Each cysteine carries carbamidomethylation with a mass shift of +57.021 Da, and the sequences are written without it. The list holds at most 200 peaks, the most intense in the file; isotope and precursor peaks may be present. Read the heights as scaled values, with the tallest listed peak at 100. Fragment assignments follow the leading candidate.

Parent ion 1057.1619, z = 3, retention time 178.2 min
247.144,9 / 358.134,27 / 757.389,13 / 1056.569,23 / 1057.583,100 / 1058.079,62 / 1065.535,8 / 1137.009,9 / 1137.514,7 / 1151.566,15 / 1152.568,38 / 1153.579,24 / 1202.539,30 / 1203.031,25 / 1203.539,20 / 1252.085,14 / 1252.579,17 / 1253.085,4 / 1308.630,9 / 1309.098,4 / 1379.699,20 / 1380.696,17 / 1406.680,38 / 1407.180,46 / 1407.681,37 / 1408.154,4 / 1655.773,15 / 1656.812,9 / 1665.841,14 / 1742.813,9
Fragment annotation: 757.39 is y7, 1655.77 is y15, 1742.81 is y16, 1137.01 is y21 2+, 1202.54 is y22 2+, 1252.09 is y23 2+, 1308.63 is y24 2+, 1406.68 is y26 2+, 358.13 is b3, 1137.51 is y21 2+ 13C, 1203.03 is y22 2+ 13C, 1203.54 is y22 2+ 13C2, 1252.58 is y23 2+ 13C, 1253.09 is y23 2+ 13C2, 1407.18 is y26 2+ 13C, 1407.68 is y26 2+ 13C2
Likeliest peptide: NDQPVLVMGDMNISPQDCDIGIGPDNAKR (probable)
Modifications: only the fixed ones
Calculated monoisotopic mass: 3168.4638 Da
Share of listed intensity explained: 48%
Bond coverage: 8 of 28
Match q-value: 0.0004
From protein: Exodeoxyribonuclease III / apurinic/apyrimidinic endodeoxyribonuclease VI (xthA, Q88IV9)
Taxon: Pseudomonas putida
Neutral mass: 3168.464 Da

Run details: This sample is of Pseudomonas putida KT2440 origin. Digestion was done with trypsin. Instrument of acquisition: LTQ Orbitrap XL.